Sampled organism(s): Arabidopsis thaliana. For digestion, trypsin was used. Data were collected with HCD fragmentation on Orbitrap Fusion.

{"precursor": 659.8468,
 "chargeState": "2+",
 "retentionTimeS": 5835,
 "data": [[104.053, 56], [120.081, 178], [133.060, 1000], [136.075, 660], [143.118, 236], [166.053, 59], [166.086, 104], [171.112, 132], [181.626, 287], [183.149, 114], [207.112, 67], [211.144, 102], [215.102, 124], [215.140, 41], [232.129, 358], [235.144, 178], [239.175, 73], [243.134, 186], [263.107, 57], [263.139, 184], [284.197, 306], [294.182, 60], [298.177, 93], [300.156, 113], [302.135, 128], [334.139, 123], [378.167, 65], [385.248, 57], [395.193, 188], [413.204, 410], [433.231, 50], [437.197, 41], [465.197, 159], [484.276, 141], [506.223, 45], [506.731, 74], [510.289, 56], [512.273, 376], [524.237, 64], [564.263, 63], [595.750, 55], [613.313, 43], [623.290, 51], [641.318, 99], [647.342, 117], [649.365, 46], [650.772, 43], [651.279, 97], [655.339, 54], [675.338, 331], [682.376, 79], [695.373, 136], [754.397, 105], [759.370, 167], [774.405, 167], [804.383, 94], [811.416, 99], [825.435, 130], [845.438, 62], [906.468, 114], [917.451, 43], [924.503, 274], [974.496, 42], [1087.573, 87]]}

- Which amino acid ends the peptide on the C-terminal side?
  N (asparagine).

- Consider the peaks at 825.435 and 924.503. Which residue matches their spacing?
  Spacing 99.068 -> valine (V), residue mass 99.068.

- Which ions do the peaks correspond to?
  133.06 (y1); 232.13 (y2); 395.19 (y3); 171.11 (b2); 284.20 (b3); 510.29 (b5); 825.44 (b8); 924.50 (b9); 1087.57 (b10); 215.10 (y2-NH3); 378.17 (y3-NH3); 143.12 (a2); 298.18 (int(PIS)); 302.14 (int(SDV)); 413.20 (int(PISD)); 465.20 (int(SDVY)); 512.27 (int(PISDV)); 675.34 (int(PISDVY)); 136.08 (imm Y)

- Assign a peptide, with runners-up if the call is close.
  #1 GIIEPISDVYVN	99%

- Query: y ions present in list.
  y1, y2 and y3.

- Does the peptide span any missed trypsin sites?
  There are none.